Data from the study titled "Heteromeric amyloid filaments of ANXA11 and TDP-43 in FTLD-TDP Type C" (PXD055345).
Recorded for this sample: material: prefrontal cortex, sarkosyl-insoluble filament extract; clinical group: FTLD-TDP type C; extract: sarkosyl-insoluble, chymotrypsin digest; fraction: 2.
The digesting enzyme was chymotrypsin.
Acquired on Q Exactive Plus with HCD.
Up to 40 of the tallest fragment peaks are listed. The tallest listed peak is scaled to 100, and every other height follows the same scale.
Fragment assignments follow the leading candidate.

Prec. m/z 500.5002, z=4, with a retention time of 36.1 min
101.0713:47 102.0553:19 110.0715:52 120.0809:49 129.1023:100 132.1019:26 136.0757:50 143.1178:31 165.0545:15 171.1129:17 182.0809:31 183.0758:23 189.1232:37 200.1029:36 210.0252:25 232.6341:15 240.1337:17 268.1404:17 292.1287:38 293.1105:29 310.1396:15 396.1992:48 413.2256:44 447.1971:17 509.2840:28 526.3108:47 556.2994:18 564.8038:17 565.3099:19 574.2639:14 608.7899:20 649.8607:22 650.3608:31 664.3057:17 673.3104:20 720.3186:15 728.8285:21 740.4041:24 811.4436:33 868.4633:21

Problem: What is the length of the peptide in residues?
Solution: Residues: 15.

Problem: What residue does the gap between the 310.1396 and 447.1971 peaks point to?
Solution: gap=137.0575; residue=histidine (H); residue mass=137.0589

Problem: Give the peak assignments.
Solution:
182.0809,y1 +Y
310.1396,y2 +Q
447.1971,y3 +H
608.7899,y9++
673.3104,y10++ +E
413.2256,b3 +QRQ
526.3108,b4 +L
292.1287,y2-H2O
293.1105,y2-NH3
664.3057,y10-H2O++
728.8285,y11-NH3++
268.1404,b2-NH3
396.1992,b3-NH3
509.2840,b4-NH3
101.0713,a1
102.0553,immonium E
110.0715,immonium H
120.0809,immonium F
136.0757,immonium Y

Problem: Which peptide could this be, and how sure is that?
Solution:
  QRQLQEFEKHEVHQY, 0.99

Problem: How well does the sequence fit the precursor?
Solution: The computed m/z is 500.5000; the error is therefore +0.5 ppm.